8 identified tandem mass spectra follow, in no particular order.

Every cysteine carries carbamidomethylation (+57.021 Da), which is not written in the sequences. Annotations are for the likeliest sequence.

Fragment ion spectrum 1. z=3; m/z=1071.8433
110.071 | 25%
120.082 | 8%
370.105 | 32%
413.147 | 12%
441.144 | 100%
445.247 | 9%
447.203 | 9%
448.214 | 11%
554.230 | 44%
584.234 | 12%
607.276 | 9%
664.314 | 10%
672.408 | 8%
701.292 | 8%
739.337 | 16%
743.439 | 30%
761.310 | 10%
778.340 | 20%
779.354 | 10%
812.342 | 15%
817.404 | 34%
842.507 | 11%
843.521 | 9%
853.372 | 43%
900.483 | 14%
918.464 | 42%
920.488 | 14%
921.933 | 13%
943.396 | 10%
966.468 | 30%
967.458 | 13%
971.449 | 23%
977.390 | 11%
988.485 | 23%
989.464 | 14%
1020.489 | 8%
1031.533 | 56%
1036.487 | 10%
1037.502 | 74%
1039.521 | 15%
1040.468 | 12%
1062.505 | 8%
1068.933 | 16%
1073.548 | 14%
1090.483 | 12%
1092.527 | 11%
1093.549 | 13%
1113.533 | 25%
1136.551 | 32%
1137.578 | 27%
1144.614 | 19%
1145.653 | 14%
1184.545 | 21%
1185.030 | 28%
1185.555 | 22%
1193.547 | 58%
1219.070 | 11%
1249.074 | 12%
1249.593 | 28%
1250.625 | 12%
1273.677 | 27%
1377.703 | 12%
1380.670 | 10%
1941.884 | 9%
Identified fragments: 448.214 (y(4)), 739.337 (y(6)), 853.372 (y(7)), 966.468 (y(8)), 1037.502 (y(9)), 1136.551 (y(10)), 1377.703 (y(12)), 1113.533 (y(19)^2+), 778.340 (b(7)), 988.485 (b(9)), 1020.489 (y(9)-NH3), 761.310 (b(7)-NH3), 971.449 (b(9)-NH3), 447.203 (int(PYW)), 120.082 (immonium F)
Candidate sequences:
  IDSSNFNPLPYWNAGCQLVALNYQSEGR, 0.90
Elemental formula: C142H209N39O45S
Precursor mass error: +3.0 ppm
Explained intensity: 26%
Backbone bonds with an ion: 9 of 27
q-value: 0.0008
From protein: 1-phosphatidylinositol 4,5-bisphosphate phosphodiesterase eta-1 (PLCH1, Q4KWH8)
Taxon: Homo sapiens

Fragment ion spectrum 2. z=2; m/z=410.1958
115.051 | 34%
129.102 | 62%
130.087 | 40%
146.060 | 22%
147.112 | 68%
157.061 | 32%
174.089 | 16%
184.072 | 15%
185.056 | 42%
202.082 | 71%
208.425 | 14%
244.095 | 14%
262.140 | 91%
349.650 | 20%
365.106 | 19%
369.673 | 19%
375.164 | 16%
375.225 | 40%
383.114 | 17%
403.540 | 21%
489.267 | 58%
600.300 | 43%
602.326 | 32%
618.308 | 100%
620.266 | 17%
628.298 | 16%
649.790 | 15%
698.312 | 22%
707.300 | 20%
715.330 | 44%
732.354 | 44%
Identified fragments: 147.112 (y(1)), 262.140 (y(2)), 375.225 (y(3)), 489.267 (y(4)), 618.308 (y(5)), 732.354 (y(6)), 202.082 (b(2)), 129.102 (y(1)-H2O), 130.087 (y(1)-NH3), 600.300 (y(5)-H2O), 715.330 (y(6)-NH3), 184.072 (b(2)-H2O), 185.056 (b(2)-NH3), 174.089 (a(2)), 244.095 (int(NE))
Candidate sequences:
  SNENLDK, 0.99
Elemental formula: C32H54N10O15
Precursor mass error: +0.0 ppm
Explained intensity: 69%
Backbone bonds with an ion: 6 of 6
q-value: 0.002
From protein: UAP56-interacting factor (FYTTD1, Q96QD9)
Taxon: Homo sapiens

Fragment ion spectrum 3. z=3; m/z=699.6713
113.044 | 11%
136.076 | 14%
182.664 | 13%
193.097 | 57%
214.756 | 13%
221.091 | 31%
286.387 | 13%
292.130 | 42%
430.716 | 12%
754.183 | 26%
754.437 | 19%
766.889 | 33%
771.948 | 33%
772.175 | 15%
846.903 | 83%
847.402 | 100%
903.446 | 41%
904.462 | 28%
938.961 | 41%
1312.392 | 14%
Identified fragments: 766.889 (y(12)^2+), 846.903 (y(13)^2+), 903.446 (y(14)^2+), 938.961 (y(15)^2+), 221.091 (b(2)), 292.130 (b(3)), 193.097 (a(2)), 136.076 (immonium Y), 847.402 (y(13)^2+ M+1)
Candidate sequences:
  GYAICQTTRPLSWVECR, 0.90
Elemental formula: C90H141N27O27S2
Precursor mass error: -0.5 ppm
Explained intensity: 69%
Backbone bonds with an ion: 4 of 16
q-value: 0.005
From protein: Slit homolog 1 protein (SLIT1, O75093)
Taxon: Homo sapiens

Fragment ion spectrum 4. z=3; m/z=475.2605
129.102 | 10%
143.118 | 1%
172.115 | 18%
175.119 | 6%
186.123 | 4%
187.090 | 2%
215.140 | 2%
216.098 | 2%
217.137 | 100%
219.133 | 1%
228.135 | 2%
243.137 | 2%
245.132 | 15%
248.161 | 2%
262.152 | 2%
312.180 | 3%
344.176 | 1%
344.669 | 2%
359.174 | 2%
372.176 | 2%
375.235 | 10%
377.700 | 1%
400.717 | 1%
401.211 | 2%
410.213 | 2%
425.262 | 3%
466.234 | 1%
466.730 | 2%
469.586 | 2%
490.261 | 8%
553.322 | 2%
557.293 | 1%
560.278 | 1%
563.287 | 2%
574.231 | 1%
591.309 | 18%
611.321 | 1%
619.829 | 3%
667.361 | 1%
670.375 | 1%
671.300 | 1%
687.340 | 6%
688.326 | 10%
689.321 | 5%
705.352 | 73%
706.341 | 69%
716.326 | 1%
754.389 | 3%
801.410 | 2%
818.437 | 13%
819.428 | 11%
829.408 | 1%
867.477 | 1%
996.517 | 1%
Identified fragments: 175.119 (y(1)), 312.180 (y(2)), 425.262 (y(3)), 553.322 (y(4)), 667.361 (y(5)), 754.389 (y(6)), 377.700 (y(6)^2+), 867.477 (y(7)), 996.517 (y(8)), 563.287 (y(9)^2+), 619.829 (y(10)^2+), 186.123 (b(2)), 557.293 (b(5)), 670.375 (b(6)), 611.321 (y(10)-NH3^2+), 469.586 (precursor-NH3^3+)
Candidate sequences:
  GKLEELSNQLHR, 0.90
Elemental formula: C60H102N20O20
Precursor mass error: +1.2 ppm
Explained intensity: 8%
Backbone bonds with an ion: 10 of 11
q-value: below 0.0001
From protein: Unconventional myosin-Vc (MYO5C, Q9NQX4)
Taxon: Homo sapiens

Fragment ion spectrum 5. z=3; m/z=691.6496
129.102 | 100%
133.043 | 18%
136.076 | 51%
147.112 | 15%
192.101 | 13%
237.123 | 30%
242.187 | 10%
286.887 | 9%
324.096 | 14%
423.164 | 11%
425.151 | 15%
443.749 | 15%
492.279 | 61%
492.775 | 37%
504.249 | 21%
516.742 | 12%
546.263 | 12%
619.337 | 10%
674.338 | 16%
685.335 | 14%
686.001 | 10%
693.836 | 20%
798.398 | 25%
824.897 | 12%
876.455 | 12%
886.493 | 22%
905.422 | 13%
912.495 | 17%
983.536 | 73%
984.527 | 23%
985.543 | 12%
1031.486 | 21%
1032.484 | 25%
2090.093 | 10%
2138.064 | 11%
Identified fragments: 147.112 (y(1)), 886.493 (y(8)), 443.749 (y(8)^2+), 983.536 (y(9)), 492.279 (y(9)^2+), 693.836 (y(12)^2+), 824.897 (y(14)^2+), 425.151 (b(3)), 129.102 (y(1)-H2O), 237.123 (a(2)), 133.043 (immonium C(cam)), 136.076 (immonium Y)
Candidate sequences:
  YTCYVCQDPPGQRPGFK, 0.90
Elemental formula: C91H133N25O27S2
Precursor mass error: +1.2 ppm
Explained intensity: 55%
Backbone bonds with an ion: 5 of 16
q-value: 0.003
From protein: PHD finger protein 20 (PHF20, Q9BVI0)
Taxon: Homo sapiens

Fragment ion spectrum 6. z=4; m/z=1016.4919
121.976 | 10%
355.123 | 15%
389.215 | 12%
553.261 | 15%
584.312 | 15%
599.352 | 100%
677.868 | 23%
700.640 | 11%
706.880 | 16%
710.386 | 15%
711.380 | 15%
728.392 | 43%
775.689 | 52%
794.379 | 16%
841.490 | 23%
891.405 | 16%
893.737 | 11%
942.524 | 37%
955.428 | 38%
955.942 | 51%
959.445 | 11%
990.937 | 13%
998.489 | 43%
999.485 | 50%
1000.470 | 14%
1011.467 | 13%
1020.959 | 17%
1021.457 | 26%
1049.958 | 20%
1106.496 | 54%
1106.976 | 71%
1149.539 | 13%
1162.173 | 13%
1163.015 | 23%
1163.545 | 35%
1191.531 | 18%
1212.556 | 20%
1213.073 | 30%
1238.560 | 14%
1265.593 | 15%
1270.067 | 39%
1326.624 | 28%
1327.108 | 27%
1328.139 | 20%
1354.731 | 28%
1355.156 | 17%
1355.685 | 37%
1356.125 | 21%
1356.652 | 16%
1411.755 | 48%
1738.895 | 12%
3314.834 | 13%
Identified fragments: 389.215 (y(3)), 599.352 (y(5)), 728.392 (y(6)), 841.490 (y(7)), 942.524 (y(8)), 1354.731 (y(12)), 677.868 (y(12)^2+), 1411.755 (y(13)), 1738.895 (y(16)), 959.445 (b(8)), 891.405 (b(16)^2+), 955.428 (b(17)^2+), 1020.959 (b(18)^2+), 1106.496 (b(20)^2+), 1163.015 (b(21)^2+), 775.689 (b(21)^3+), 1212.556 (b(22)^2+), 1270.067 (b(23)^2+), 1326.624 (b(24)^2+), 710.386 (y(6)-H2O), 711.380 (y(6)-NH3), 1021.457 (b(18)^2+ M+1)
Candidate sequences:
  M[Oxidation]EDGKPVWAPHPTDGFQMGNIVDIGPDSLTIEPLNQK, 0.90
Elemental formula: C179H276N46O58S2
Precursor mass error: -2.9 ppm
Explained intensity: 50%
Backbone bonds with an ion: 15 of 36
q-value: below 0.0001
From protein: Unconventional myosin-VI (MYO6, Q9UM54)
Taxon: Homo sapiens

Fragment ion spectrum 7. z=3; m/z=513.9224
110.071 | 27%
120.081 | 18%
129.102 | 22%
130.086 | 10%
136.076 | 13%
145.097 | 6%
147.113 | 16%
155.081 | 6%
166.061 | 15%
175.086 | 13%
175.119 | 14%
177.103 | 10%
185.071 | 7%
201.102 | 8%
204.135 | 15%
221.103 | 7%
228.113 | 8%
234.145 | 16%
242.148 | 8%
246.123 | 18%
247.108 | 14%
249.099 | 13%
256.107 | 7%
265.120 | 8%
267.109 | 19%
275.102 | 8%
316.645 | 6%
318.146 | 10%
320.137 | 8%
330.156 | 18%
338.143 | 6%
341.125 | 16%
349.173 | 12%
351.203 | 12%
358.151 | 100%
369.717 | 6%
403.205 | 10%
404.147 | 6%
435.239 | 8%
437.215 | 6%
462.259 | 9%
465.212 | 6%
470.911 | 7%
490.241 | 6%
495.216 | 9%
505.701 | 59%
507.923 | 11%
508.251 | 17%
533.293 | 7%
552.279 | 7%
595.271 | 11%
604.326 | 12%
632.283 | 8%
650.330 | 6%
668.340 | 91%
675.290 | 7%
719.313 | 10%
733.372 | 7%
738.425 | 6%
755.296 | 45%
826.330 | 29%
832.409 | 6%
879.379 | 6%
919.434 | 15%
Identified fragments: 147.113 (y(1)), 632.283 (y(5)), 316.645 (y(5)^2+), 719.313 (y(6)), 919.434 (y(8)), 552.279 (y(10)^2+), 470.911 (y(13)^3+), 267.109 (b(2)), 338.143 (b(3)), 437.215 (b(4)), 508.251 (b(5)), 129.102 (y(1)-H2O), 130.086 (y(1)-NH3), 249.099 (b(2)-H2O), 320.137 (b(3)-H2O), 490.241 (b(5)-H2O), 507.923 (precursor-H2O^3+), 242.148 (int(AVA)), 110.071 (immonium H)
Candidate sequences:
  EHAVAISLSHTSCK, 0.99
Elemental formula: C64H106N20O22S
Precursor mass error: -3.7 ppm
Explained intensity: 24%
Backbone bonds with an ion: 9 of 13
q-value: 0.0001
From protein: Protein FAM193B (FAM193B, Q96PV7)
Taxon: Homo sapiens

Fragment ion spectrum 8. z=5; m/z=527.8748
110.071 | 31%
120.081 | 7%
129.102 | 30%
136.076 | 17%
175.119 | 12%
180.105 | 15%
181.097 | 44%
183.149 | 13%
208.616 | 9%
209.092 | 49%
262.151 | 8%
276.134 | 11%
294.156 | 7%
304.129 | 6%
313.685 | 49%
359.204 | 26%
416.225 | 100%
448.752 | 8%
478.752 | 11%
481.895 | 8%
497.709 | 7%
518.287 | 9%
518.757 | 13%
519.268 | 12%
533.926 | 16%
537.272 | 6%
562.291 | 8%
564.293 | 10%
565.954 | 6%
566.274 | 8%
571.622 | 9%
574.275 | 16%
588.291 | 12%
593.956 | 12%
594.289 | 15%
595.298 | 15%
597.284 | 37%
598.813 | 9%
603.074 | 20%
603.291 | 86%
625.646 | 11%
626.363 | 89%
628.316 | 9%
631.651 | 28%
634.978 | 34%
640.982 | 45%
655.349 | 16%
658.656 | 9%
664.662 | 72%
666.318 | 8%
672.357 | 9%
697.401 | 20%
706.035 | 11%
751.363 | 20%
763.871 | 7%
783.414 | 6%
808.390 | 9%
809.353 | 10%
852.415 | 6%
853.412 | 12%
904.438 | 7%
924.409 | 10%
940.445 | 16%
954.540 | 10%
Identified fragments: 175.119 (y(1)), 262.151 (y(2)), 359.204 (y(3)), 180.105 (y(3)^2+), 416.225 (y(4)), 208.616 (y(4)^2+), 626.363 (y(6)), 313.685 (y(6)^2+), 697.401 (y(7)), 954.540 (y(10)), 672.357 (y(21)^3+), 706.035 (y(22)^3+), 209.092 (b(2)-H2O), 603.291 (b(6)-H2O), 628.316 (b(13)-H2O^2+), 763.871 (b(16)-H2O^2+), 294.156 (int(GVH)), 110.071 (immonium H)
Candidate sequences:
  EPGVHTGSSRPPAPSSHGSLAPLGPSR, 0.90
Elemental formula: C112H179N37O37
Precursor mass error: +4.3 ppm
Explained intensity: 43%
Backbone bonds with an ion: 9 of 26
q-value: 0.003
From protein: PHD and RING finger domain-containing protein 1 (PHRF1, Q9P1Y6)
Taxon: Homo sapiens

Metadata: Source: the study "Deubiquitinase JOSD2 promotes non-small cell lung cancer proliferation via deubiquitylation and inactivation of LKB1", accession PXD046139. The sample comes from Homo sapiens. The study asks how the deubiquitinase JOSD2 promotes non-small cell lung cancer growth, and it identifies LKB1 as a substrate whose kinase activity JOSD2 suppresses. Sample conditions: material: cell lysate affinity pull-down. Proteolytic enzyme: trypsin. Instrument used: Q Exactive Plus. Fragmentation used: HCD.